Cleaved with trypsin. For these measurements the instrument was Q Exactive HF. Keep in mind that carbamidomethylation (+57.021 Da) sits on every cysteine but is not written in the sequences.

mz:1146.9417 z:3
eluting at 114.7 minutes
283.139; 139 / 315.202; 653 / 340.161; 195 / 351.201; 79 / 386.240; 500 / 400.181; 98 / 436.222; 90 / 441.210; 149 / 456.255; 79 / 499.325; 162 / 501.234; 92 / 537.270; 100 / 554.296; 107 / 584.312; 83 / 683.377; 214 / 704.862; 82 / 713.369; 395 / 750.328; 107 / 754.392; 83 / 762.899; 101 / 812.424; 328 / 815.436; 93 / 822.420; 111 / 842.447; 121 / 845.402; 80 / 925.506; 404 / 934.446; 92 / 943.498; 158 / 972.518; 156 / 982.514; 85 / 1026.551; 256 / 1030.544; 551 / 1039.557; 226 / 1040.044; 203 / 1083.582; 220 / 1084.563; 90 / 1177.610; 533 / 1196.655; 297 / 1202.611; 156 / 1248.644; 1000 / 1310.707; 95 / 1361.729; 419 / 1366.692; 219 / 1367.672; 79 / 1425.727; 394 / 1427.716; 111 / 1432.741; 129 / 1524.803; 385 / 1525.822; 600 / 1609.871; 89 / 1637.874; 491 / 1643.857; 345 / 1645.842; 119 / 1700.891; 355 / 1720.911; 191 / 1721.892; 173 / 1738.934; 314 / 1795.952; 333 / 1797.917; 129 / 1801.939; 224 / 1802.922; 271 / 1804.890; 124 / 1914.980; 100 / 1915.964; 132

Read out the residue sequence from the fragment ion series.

The precursor ion at m/z 1146.9417 carries charge 3+, so its neutral mass is 3437.803 Da.

For the y series, read from the C-terminus and start from water plus a proton (19.018):
y 315.202: +296.184 = a gap (residues unknown)
y 386.240: +71.038 = A
y 499.325: +113.085 = L/I
y 842.447: +343.122 = a gap (residues unknown)
y 943.498: +101.051 = T
y 1030.544: +87.046 = S
y 1177.610: +147.066 = F
y 1248.644: +71.034 = A
y 1361.729: +113.085 = L/I
y 1643.857: +282.128 = a gap (residues unknown)
y 1700.891: +57.034 = G
y 1801.939: +101.048 = T
Intact peptide (MH+) less the final y ion: 1636.87 = a gap (residues unknown)

b ladder, read from the N-terminal end, beginning with a proton (1.007):
b 456.255: +455.248 = a gap (residues unknown)
b 584.312: +128.057 = Q
b 683.377: +99.065 = V
b 812.424: +129.047 = E
b 925.506: +113.082 = L/I
b 1026.551: +101.045 = T
b 1083.582: +57.031 = G
b 1196.655: +113.073 = L/I
b 1310.707: +114.052 = N
b 1425.727: +115.020 = D
b 1524.803: +99.076 = V
b 1637.874: +113.071 = L/I
b 1738.934: +101.060 = T
b 1795.952: +57.018 = G

These steps get as far as [455.248]QVELTGLNDVLTG[282.128]LAFST[343.122]LA[296.184], leaving the gaps open. I and L are not distinguished.

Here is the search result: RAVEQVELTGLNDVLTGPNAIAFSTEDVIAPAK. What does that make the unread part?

455.248 = RAVE (calculated 455.249)
282.128 = PNA (calculated 282.133)
343.122 = EDV (calculated 343.138)
296.184 = PAK (calculated 296.185)
Its calculated mass is 3437.804 Da, and the precursor gives 3437.803.

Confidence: high
What each peak is:
315.202  y3+
386.240  y4+
499.325  y5+
842.447  y8+
943.498  y9+
1030.544  y10+
1177.610  y11+
1248.644  y12+
1361.729  y13+
1432.741  y14+
1643.857  y16+
822.420  y16++
1700.891  y17+
1801.939  y18+
1914.980  y19+
456.255  b4+
584.312  b5+
683.377  b6+
812.424  b7+
925.506  b8+
1026.551  b9+
1083.582  b10+
1196.655  b11+
1310.707  b12+
1425.727  b13+
713.369  b13++
1524.803  b14+
762.899  b14++
1637.874  b15+
1738.934  b16+
1795.952  b17+
1039.557  b20++
704.862  b13-NH3++
754.392  b14-NH3++
1720.911  b16-H2O+
1721.892  b16-NH3+
283.139  int. PNA
340.161  int. GPNA
400.181  int. GLND